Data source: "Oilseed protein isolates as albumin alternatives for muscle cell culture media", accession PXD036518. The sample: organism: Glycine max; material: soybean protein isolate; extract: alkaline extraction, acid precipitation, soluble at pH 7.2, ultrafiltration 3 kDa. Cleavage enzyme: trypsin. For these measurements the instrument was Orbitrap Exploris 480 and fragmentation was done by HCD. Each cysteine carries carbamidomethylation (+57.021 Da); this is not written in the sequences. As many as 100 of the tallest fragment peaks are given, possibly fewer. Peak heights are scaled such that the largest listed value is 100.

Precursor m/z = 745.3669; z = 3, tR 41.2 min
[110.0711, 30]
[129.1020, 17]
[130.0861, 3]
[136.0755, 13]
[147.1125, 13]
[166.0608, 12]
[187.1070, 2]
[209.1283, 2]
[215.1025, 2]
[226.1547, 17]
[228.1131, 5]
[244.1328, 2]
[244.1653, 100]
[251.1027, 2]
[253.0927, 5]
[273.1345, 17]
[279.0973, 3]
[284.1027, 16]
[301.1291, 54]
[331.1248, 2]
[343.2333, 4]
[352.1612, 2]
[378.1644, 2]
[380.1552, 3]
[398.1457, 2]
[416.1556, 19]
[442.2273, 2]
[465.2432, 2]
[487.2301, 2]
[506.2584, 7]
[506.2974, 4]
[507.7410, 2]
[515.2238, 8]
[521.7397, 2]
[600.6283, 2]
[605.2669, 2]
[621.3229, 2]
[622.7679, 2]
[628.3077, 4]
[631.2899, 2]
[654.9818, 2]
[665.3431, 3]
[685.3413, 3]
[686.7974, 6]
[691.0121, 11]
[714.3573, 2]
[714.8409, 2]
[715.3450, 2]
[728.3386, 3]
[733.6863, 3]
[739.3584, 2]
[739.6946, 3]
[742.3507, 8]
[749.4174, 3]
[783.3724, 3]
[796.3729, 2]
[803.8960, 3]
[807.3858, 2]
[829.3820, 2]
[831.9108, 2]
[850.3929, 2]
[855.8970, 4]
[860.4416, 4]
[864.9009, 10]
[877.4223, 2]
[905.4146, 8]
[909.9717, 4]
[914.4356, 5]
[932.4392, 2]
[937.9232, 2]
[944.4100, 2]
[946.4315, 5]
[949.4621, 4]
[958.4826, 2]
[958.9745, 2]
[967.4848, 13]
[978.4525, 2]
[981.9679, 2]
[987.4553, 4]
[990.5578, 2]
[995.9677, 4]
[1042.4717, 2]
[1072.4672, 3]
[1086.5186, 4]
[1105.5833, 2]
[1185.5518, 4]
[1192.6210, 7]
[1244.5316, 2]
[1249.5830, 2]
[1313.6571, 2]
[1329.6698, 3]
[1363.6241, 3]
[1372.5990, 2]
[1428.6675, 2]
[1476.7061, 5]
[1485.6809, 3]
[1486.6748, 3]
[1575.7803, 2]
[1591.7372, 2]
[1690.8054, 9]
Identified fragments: 110.0711 (immonium H), 129.1020 (y1-H2O+), 130.0861 (y1-NH3+), 136.0755 (immonium Y), 147.1125 (y1+), 187.1070 (internal DV-CO), 215.1025 (internal DV), 226.1547 (y2-H2O+), 244.1653 (y2+), 251.1027 (internal DY-CO), 253.0927 (internal HD), 273.1345 (a2+), 279.0973 (internal DY), 301.1291 (b2+), 331.1248 (internal SDQ), 343.2333 (y3+), 352.1612 (internal HDV), 378.1644 (internal DYV), 398.1457 (b3-H2O+), 416.1556 (b3+), 442.2273 (internal DVLN), 465.2432 (internal HDVL), 487.2301 (a4+), 506.2584 (internal KDYV), 506.2974 (y4+), 515.2238 (b4+), 521.7397 (b8++), 621.3229 (y5+), 622.7679 (b10++), 628.3077 (b5+), 665.3431 (y11++), 686.7974 (b11++), 691.0121 (y17+++), 714.3573 (a6+), 739.3584 (precursor-H2O+++), 739.6946 (precursor-NH3+++), 742.3507 (b6+), 749.4174 (y6+), 803.8960 (y13++), 807.3858 (b13++), 855.8970 (b14-H2O++), 860.4416 (y14++), 864.9009 (b14++), 877.4223 (a7+), 905.4146 (b7+), 909.9717 (y15++), 937.9232 (b15-NH3++), 946.4315 (b15++), 958.4826 (y16-H2O++), 958.9745 (y16-NH3++), 967.4848 (y16++), 987.4553 (b16-NH3++), 990.5578 (y8+), 995.9677 (b16++), 1042.4717 (b8+), 1105.5833 (y9+), 1192.6210 (y10+), 1244.5316 (b10+), 1329.6698 (y11+), 1372.5990 (b11+), 1485.6809 (b12+), 1486.6748 (b12+ iso1)
Proposed peptide: YHDVLNYHSDQIKDYVPK
Probability: 99%
Modifications: none
Calculated monoisotopic mass: 2233.0804 Da
Precursor error: -0.7 ppm
Share of listed intensity explained: 79%
Backbone bonds with an ion: 17 of 17
Measured neutral mass: 2233.079 Da
Residues the ladder does not order: none